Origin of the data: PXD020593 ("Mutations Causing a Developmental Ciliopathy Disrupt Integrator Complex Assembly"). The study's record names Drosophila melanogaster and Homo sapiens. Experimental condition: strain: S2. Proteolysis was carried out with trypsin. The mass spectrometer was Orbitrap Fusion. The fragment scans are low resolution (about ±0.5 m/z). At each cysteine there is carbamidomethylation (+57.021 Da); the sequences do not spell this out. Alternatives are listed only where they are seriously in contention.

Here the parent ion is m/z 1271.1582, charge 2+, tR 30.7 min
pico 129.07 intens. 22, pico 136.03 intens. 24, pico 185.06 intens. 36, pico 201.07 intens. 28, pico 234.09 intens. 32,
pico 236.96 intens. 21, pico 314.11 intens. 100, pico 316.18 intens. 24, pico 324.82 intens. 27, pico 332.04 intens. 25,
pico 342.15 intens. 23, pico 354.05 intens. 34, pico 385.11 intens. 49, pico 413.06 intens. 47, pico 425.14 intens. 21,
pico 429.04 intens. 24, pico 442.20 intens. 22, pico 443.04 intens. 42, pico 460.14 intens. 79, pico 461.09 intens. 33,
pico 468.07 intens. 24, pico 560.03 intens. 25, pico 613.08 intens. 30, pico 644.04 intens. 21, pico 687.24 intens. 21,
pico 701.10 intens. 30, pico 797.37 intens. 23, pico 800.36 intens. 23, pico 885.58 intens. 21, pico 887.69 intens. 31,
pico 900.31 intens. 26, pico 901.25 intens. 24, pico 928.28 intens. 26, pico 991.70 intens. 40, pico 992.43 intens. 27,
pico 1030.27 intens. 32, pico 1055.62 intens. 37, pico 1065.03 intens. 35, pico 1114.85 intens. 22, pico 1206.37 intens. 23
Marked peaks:
y1-18: 129.07
b2: 185.06
b3: 314.11
y3: 332.04
a4: 385.11
b4: 413.06
y4-18: 442.20
y4: 460.14
y4+i: 461.09
b5: 560.03
y6: 701.10
y7: 800.36
y17^2: 885.58
y19^2: 991.70
y20^2: 1065.03
y21^2: 1114.85
Suggested sequence: ALEVFPDFAAAHSNLASVLQQQGK 0.90
Modified residues: none | Calculated mass: 2540.3023 Da | Backbone bonds with an ion: 9 of 23 | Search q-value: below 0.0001 | Protein match: UDP-N-acetylglucosamine--peptide N-acetylglucosaminyltransferase 110 kDa subunit (sxc, Q7KJA9) | Location: 382-405 | Species: Drosophila melanogaster | Observed mass: 2540.302 Da